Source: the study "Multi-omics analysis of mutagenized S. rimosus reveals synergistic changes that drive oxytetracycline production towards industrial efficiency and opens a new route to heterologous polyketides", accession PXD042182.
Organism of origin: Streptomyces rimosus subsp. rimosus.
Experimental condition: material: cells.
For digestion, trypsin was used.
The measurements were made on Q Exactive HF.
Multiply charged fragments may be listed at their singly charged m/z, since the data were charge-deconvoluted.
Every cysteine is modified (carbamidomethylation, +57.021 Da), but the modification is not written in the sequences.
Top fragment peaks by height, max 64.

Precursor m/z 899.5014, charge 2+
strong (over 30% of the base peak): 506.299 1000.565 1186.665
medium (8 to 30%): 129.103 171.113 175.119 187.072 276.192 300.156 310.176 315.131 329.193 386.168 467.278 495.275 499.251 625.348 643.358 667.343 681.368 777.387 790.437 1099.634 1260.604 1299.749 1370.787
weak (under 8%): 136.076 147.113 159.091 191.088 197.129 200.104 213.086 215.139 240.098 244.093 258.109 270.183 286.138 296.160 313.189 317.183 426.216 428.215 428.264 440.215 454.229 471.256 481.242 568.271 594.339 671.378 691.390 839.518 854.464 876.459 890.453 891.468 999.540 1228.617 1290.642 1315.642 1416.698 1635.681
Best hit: IGEQALSVPLFHPVYK
Reliability: 99%
Elemental formula: C86H132N20O22
Monoisotopic mass: 1796.9825 Da
Error: +3.2 ppm
Share of listed intensity explained: 64%
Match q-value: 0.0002
Organism: Streptomyces rimosus
Observed mass: 1796.988 Da
Residues the ladder does not order: I1-G2, P9-F11, P13-V14
Fragment matches: 147.113 y(1), 310.176 y(2), 506.299 y(4), 643.358 y(5), 1000.565 y(8), 1099.634 y(9), 1186.665 y(10), 1299.749 y(11), 1370.787 y(12), 171.113 b(2), 300.156 b(3), 428.215 b(4), 499.251 b(5), 129.103 y(1)-H2O, 481.242 b(5)-H2O, 471.256 a(5), 187.072 GE internal, 197.129 VP internal, 200.104 QA internal, 240.098 EQ-H2O internal, 258.109 EQ internal, 313.189 QAL internal, 315.131 GEQ internal, 386.168 GEQA internal, 495.275 PLFH internal, 691.390 PLFHPV internal, 136.076 immonium Y